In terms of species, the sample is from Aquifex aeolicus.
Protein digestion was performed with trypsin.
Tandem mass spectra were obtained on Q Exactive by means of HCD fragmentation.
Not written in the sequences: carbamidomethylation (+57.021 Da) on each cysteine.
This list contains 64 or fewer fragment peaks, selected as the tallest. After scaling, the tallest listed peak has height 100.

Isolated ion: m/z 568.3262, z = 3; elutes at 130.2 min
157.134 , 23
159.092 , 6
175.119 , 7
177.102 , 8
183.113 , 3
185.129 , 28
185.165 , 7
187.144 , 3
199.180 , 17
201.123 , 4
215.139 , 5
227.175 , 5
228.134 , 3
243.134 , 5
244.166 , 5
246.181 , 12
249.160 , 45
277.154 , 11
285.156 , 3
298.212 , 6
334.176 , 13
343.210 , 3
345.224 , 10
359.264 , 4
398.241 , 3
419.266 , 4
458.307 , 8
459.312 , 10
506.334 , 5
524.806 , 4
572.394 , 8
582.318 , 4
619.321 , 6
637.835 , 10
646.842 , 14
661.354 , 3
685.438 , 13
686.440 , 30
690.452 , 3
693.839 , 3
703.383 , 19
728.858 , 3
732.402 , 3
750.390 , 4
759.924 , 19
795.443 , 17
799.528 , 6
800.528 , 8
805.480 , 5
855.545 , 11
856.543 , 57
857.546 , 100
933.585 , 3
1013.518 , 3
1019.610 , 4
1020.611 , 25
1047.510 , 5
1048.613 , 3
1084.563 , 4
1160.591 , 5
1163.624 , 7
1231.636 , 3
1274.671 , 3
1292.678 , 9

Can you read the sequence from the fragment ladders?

Converting the precursor at m/z 568.3262 (3+) to neutral mass gives 1701.957 Da.

y-ion series, C-terminus onward, starting at 19.018 (water plus a proton):
y2 246.181: +227.163 = possibly K + V (order not shown)
y3 359.264: +113.083 = L/I
y4 506.334: +147.070 = F
y6 690.452: +184.118 = possibly A + L/I (order not shown)
y7 805.480: +115.028 = D
y8 933.585: +128.105 = K
y9 1048.613: +115.028 = D
y10 1163.624: +115.011 = D
y11 1292.678: +129.054 = E
End of the y ladder to MH+: 410.29 = an unread stretch

For the b series, read from the N-terminus and start from a proton (1.007):
b2 185.129: +184.122 = possibly A + L/I (order not shown)
b3 298.212: +113.083 = L/I
b? 1013.518: +715.306 = an unread stretch

From b 298.212, y 1292.678 and the neutral mass: 113.08 = L/I

These steps get as far as [184.122]LLEDDKD[184.118]FL[227.163], leaving the gaps open. Mass does not tell L from I, so L stands for either.

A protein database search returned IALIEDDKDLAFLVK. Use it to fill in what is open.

- IA: calculated 184.121, observed 184.122
- LA: calculated 184.121, observed 184.118
- VK: calculated 227.163, observed 227.163
Calculated mass 1701.955 Da; observed 1701.957 Da.

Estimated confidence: almost certain
Fragment assignments:
  157.134 a2
  185.129 b2
  246.181 y2
  298.212 b3
  359.264 y3
  506.334 y4
  524.806 y9++
  582.318 y10++
  637.835 y11-H2O++
  646.842 y11++
  690.452 y6
  703.383 y12++
  759.924 y13++
  795.443 y14++
  805.480 y7
  933.585 y8
  1013.518 b9
  1048.613 y9
  1163.624 y10
  1274.671 y11-H2O
  1292.678 y11